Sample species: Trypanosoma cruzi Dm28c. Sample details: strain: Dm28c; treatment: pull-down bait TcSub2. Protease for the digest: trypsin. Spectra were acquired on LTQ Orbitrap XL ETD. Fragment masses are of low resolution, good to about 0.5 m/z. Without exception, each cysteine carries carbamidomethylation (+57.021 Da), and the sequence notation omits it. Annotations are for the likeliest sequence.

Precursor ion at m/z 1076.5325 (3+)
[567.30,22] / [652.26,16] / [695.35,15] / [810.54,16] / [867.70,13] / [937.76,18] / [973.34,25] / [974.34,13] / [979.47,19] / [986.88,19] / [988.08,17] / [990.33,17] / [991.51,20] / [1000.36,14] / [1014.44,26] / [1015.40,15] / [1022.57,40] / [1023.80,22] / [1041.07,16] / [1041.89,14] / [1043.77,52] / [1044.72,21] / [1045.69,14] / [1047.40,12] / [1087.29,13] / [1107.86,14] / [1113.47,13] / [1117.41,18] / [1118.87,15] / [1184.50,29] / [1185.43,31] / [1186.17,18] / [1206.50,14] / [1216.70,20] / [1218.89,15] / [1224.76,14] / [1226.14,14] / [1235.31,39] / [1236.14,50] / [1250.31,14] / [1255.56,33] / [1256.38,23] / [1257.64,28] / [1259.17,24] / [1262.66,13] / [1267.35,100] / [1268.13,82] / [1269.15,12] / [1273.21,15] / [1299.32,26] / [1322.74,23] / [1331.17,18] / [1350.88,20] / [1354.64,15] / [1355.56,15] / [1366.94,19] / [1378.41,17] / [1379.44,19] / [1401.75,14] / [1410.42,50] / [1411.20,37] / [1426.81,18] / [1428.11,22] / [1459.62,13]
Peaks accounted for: 1014.44 [y8]; 1184.50 [y10 +LG]; 1255.56 [y11 +A]; 1354.64 [y12 +V]; 1267.35 [y24++]; 1366.94 [y26++ +AQ]; 1410.42 [y27++ +S]; 1459.62 [y28++ +V]; 1043.77 [y30+++ +PI]; 695.35 [b7]; 1216.70 [b12]; 937.76 [b19++]; 986.88 [b20++ +V]; 1022.57 [b21++ +A]; 1107.86 [b23++ +LG]; 567.30 [y4 or b6]; 1331.17 [y25++ or b27++]; 1015.40 [y8 isotope]; 1256.38 [y11 isotope]; 1355.56 [y12 isotope]
Suggested sequence: VPIVSAQPHMGVGM(+15.99)GTHSAVALGGFQDFCLK
ID confidence: 75%
Close rivals: VPIVSAQPHM(+15.99)GVGMGTHSAVALGGFQDFCLK (20%)
The fragments leave the site open.
Source protein: RNA helicase (TCDM_04204, V5B1V6); Location: 15-45; Precursor neutral mass: 3226.576 Da